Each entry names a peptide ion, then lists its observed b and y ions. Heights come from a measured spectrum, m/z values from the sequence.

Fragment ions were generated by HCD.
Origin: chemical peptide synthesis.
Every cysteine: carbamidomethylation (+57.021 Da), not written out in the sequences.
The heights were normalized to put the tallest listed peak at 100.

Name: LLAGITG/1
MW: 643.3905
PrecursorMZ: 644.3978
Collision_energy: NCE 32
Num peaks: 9
177.087 41 y2
227.175 50 b2
290.171 5 y3
298.213 16 b3
347.193 2 y4
355.234 100 b4
418.230 8 y5
468.318 12 b5
569.366 5 b6

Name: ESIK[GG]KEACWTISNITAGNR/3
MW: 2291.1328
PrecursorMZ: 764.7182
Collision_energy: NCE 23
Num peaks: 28
175.119 5 y1
217.082 4 b2
346.183 10 y3
417.220 12 y4
473.259 2 y9^2
518.268 66 y5
530.758 3 b8^2
572.304 3 b4
616.823 4 y11^2
623.798 7 b9^2
631.352 22 y6
674.322 29 b10^2
696.838 6 y12^2
730.864 31 b11^2
732.357 4 y13^2
745.395 34 y7
774.380 15 b12^2
831.401 16 b13^2
832.427 100 y8
860.925 6 y15^2
887.943 28 b14^2
900.479 6 b7
938.467 10 b15^2
945.511 38 y9
973.986 5 b16^2
981.994 4 y16^2
1046.559 24 y10
1060.509 7 b8

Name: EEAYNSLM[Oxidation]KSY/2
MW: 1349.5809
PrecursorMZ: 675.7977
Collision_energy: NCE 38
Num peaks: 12
182.081 43 y1
259.092 100 b2
269.113 24 y2
330.130 30 b3
397.208 67 y3
493.193 1 b4
544.244 27 y4
657.328 6 y5
744.360 9 y6
858.403 8 y7
1021.466 3 y8
1092.503 2 y9

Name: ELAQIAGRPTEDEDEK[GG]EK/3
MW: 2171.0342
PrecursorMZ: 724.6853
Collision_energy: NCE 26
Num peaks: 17
147.113 2 y1
243.134 12 b2
314.171 8 b3
442.230 10 b4
518.293 3 y3
555.314 6 b5
626.351 4 b6
647.336 4 y4
667.291 5 y10^2
745.342 4 y11^2
773.853 44 y12^2
809.371 100 y13^2
865.913 69 y14^2
891.405 4 y6
929.943 27 y15^2
965.461 37 y16^2
1006.432 4 y7

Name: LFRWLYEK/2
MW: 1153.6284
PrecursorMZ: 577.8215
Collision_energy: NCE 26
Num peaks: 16
147.113 69 y1
261.160 4 b2
276.155 34 y2
417.261 14 b3
439.219 28 y3
447.745 2 y6^2
504.769 8 b7^2
521.279 14 y7^2
552.303 5 y4
603.340 7 b4
716.424 44 b5
738.382 8 y5
879.488 68 b6
894.483 9 y6
1008.530 100 b7
1041.552 6 y7

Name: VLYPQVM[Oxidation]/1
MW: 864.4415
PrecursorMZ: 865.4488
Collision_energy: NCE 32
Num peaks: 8
166.053 7 y1
213.160 6 b2
265.122 29 y2
376.223 2 b3
393.180 5 y3
490.233 100 y4
601.334 2 b5
653.296 14 y5

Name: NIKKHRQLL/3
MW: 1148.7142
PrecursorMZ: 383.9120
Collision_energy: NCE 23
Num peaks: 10
132.102 12 y1
228.134 6 b2
333.706 6 y5^2
397.753 13 y6^2
461.801 100 y7^2
509.817 17 b8^2
518.343 66 y8^2
529.346 5 y4
666.405 18 y5
794.500 6 y6

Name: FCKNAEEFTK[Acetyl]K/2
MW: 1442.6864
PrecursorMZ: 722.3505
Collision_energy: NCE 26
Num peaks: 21
147.113 14 y1
308.106 64 b2
317.218 24 y2
418.266 23 y3
436.201 11 b3
550.244 21 b4
565.334 22 y4
568.801 78 y9^2
621.281 11 b5
648.816 71 y10^2
694.377 23 y5
750.324 11 b6
823.420 28 y6
879.367 8 b7
894.457 46 y7
1008.500 100 y8
1026.435 8 b8
1127.483 9 b9
1136.595 66 y9
1296.625 1 y10
1297.588 9 b10

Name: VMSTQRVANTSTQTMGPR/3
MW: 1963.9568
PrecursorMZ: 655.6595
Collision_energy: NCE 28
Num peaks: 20
231.116 11 b2
318.148 3 b3
329.193 5 y3
460.234 5 y4
544.779 1 b10^2
561.281 10 y5
689.340 8 y6
709.862 3 y13^2
753.372 1 b14^2
773.891 5 y14^2
790.388 10 y7
824.415 11 y15^2
847.403 19 b16^2
867.931 100 y16^2
873.461 3 b8
877.420 10 y8
933.451 19 y17^2
978.467 4 y9
987.504 3 b9
1092.510 4 y10

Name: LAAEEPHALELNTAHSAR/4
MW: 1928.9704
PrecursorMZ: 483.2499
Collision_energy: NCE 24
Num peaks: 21
185.128 17 b2
235.627 2 y4^2
321.670 1 y6^2
333.188 2 y3
435.233 2 y8^2
440.565 2 y12^3
470.247 6 y4
472.916 16 y13^3
515.930 3 y14^3
541.284 2 y5
556.296 2 y10^2
558.945 8 y15^3
582.624 100 y16^3
591.815 4 y11^2
606.303 60 y17^3
642.332 2 y6
660.344 2 y12^2
708.871 14 y13^2
756.375 1 y7
773.392 3 y14^2
837.913 3 y15^2

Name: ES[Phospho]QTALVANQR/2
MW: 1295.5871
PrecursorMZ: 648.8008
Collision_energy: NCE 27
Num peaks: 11
175.119 4 y1
297.048 2 b2
303.178 5 y2
417.220 22 y3
488.258 100 y4
587.326 96 y5
597.192 1 b5
700.410 75 y6
771.447 50 y7
872.495 27 y8
1000.553 4 y9